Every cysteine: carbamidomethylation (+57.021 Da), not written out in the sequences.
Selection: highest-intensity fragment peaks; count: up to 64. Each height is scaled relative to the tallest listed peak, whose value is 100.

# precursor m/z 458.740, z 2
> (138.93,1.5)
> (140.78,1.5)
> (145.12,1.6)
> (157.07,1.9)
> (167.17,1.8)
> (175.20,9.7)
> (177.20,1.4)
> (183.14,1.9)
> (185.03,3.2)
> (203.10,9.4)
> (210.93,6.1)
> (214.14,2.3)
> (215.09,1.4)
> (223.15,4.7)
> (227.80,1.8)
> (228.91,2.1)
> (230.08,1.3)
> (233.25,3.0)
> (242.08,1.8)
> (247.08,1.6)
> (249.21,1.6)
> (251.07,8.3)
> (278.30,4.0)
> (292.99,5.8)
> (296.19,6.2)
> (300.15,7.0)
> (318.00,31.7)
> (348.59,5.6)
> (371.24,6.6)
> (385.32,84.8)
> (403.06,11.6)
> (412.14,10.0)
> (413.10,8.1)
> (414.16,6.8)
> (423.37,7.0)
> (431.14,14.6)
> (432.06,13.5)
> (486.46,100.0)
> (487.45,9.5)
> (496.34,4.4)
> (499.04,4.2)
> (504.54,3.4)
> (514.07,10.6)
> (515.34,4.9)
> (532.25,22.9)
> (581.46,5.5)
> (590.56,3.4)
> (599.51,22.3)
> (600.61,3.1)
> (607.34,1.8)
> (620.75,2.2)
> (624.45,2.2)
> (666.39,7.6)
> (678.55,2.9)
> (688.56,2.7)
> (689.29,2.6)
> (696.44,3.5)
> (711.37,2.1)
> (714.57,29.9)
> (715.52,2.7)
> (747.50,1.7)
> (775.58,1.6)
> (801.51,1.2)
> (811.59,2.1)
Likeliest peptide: DSDLTPIR, probability 99%
PTMs: none | Molecular formula: C38H65N11O15 | Intensity explained: 65% | Protein match: ICEBs1 integrase (int, P96629) | Residues whose order the peaks leave open: D1-S2, P6-R8
Matched peaks: 175.20 [y1 or a2], 185.03 [b2-H2O], 203.10 [b2], 300.15 [b3-H2O], 318.00 [b3], 385.32 [y3], 431.14 [b4], 486.46 [y4], 487.45 [y4 iso1], 532.25 [b5], 581.46 [y5-H2O], 599.51 [y5], 600.61 [y5 iso1], 696.44 [y6-H2O], 714.57 [y6], 715.52 [y6 iso1]

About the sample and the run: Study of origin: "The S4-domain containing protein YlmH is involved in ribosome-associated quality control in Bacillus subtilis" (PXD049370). The sample was prepared from Bacillus subtilis subsp. subtilis str. 168. FLAG-tagged protein pulled down with anti-FLAG M2 beads from LB-grown cells, SDS-PAGE, in-gel trypsin digestion, C18 cleanup; Easy-nLC 1200, 50 cm C18 column, 60 min gradient, Q Exactive Plus, HCD, label-free. Protease used: trypsin. Measured on Q Exactive Plus. Expect fragment mass errors of up to 0.5 m/z.